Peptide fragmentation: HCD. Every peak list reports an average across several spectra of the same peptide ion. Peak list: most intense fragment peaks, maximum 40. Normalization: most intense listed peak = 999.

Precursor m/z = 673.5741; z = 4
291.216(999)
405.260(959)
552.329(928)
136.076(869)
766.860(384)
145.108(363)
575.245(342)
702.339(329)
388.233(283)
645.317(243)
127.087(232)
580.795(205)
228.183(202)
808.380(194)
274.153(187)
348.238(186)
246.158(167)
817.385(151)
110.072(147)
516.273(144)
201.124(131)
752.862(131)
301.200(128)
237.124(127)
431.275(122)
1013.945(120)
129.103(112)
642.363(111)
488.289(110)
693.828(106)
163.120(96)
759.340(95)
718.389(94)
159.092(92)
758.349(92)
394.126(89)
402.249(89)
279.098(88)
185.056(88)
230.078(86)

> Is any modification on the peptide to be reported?
Yes, the peptide has an iTRAQ 4-plex tag on the N-terminus, an iTRAQ 4-plex tag on K6 and an iTRAQ 4-plex tag on K18.

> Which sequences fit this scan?
1. (itraq4)-EQNNEK(itraq4)EENETYDDIFNK(itraq4) 0.99

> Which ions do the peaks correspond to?
* 136.076 = Y immonium
* 145.108 = intact tag
* 246.158 = a1
* 274.153 = b1
* 279.098 = int. YD
* 291.216 = y1
* 388.233 = y2-NH3
* 394.126 = int. YDD
* 402.249 = int. EK(itraq4)
* 405.260 = y2
* 552.329 = y3
* 580.795 = b7++
* 645.317 = b8++
* 693.828 = b9-NH3++
* 702.339 = b9++
* 758.349 = b10-NH3++
* 759.340 = b5
* 766.860 = b10++
* 808.380 = b11-H2O++
* 817.385 = b11++
* 1013.945 = b14++

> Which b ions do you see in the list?
b1, b5, b7, b8, b9, b10, b11 and b14.

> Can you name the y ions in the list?
y1, y2 and y3.

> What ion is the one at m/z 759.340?
The annotation at m/z 759.340 is b5, which stands for the first 5 residues (EQNNE), charge 1+.